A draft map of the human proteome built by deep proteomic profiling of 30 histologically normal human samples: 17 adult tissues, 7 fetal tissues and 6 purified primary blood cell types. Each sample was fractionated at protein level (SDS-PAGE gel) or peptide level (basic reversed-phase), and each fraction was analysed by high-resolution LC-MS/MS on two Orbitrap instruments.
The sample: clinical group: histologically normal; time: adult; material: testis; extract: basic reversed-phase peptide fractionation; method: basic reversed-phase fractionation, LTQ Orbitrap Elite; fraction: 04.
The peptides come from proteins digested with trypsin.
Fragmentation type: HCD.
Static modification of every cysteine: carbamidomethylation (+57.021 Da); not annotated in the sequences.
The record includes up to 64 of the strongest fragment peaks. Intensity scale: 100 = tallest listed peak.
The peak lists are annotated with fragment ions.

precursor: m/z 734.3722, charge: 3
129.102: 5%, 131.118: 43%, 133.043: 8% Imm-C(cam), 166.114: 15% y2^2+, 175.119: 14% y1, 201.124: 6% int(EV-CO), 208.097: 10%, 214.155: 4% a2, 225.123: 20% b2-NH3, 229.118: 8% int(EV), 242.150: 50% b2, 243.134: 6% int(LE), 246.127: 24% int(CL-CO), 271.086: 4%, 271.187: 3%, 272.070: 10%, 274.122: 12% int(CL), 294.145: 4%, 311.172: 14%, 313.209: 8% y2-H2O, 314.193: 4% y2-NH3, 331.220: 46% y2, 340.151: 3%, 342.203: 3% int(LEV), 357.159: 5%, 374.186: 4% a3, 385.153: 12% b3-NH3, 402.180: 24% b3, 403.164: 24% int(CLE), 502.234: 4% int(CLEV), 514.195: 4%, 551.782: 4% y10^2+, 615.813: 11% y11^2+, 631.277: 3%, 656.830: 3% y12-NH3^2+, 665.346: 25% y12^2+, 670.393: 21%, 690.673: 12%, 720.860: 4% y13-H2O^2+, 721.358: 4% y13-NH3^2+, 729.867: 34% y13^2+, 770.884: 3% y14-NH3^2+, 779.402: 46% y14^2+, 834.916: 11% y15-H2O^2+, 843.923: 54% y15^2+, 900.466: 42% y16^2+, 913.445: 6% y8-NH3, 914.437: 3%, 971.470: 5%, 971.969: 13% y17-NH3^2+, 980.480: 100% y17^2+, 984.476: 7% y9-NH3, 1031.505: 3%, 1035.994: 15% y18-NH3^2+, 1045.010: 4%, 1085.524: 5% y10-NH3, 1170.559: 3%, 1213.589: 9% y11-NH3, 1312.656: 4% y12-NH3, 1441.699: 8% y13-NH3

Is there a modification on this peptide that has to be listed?
No modifications to list.

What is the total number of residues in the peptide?
Residue count: 19.

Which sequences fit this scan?
LQCLEVEVQTAGEQVADRR 99%

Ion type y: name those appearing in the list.
y1, y2, y10, y11, y12, y13, y14, y15, y16 and y17.

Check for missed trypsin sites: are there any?
Total missed: 1 (after R18).

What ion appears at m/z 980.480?
That peak, m/z 980.480, is y17^2+: the last 17 residues (CLEVEVQTAGEQVADRR), charge 2+.

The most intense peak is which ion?
m/z 980.480 is identified as y17^2+, representing the last 17 residues (CLEVEVQTAGEQVADRR), charge 2+.